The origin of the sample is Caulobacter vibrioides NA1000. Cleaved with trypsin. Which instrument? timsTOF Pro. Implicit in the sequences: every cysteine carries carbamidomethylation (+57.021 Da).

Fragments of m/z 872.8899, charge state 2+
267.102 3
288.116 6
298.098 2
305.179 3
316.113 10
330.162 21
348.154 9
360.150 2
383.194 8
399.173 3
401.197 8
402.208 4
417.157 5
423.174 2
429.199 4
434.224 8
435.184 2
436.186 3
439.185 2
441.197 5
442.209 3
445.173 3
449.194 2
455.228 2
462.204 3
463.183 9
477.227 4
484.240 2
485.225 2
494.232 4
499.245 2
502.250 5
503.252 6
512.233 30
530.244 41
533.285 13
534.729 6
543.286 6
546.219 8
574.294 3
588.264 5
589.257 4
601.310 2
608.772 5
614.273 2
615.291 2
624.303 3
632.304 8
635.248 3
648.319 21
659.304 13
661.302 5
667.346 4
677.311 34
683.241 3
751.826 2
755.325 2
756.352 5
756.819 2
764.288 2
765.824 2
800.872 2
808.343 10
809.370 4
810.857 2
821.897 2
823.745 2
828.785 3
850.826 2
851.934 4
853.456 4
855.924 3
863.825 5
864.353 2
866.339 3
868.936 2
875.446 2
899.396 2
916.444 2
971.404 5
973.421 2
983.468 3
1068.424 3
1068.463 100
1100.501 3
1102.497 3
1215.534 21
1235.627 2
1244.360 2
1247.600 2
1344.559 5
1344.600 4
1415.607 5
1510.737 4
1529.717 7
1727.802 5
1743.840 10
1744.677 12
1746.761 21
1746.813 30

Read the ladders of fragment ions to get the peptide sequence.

Neutral mass 1743.765 Da (precursor m/z 872.8899, 2+).

y series read C-terminus first; origin at water plus a proton (19.018):
y ion 305.179: +286.161 = residues not identified by this step
y ion 434.224: +129.045 = E
y ion 533.285: +99.061 = V
y ion 648.319: +115.034 = D
y ion 808.343: +160.024 = C(+57.02)
y ion 971.404: +163.061 = Y
y ion 1068.463: +97.059 = P
y ion 1215.534: +147.071 = F
y ion 1344.559: +129.025 = E
y ion 1415.607: +71.048 = A
MH+ minus the last y ion: 329.17 = residues not identified by this step

b series, N-terminal end first, starting from the mass of a proton (1.007):
b ion 330.162: +329.155 = residues not identified by this step
b ion 401.197: +71.035 = A
b ion 530.244: +129.047 = E
b ion 677.311: +147.067 = F

Sequence with mass gaps: <gap 329.155>AEFPYCDVE<gap 286.161>.

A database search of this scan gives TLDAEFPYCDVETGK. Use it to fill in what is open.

Gap 329.155 -> TLD (329.159)
Gap 286.161 -> TGK (286.164)
The peptide's calculated mass is 1743.766 Da.

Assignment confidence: very strong
Explained peaks: internal ETG 288.116, internal DAE-H2O 298.098, y_3 305.179, internal DAE 316.113, b_3 330.162, internal AEF 348.154, b_4-H2O 383.194, b_4 401.197, y_4 434.224, a_5 502.250, b_5-H2O 512.233, b_5 530.244, y_5 533.285, y_9(2+) 534.729, internal PYCDV 635.248, y_6 648.319, b_6-H2O 659.304, b_6 677.311, b_7-H2O 756.352, y_13-H2O(2+) 756.819, internal PYCDVE 764.288, y_13(2+) 765.824, y_7 808.343, y_8 971.404, y_9 1068.463, y_10 1215.534, y_11 1344.559, y_12 1415.607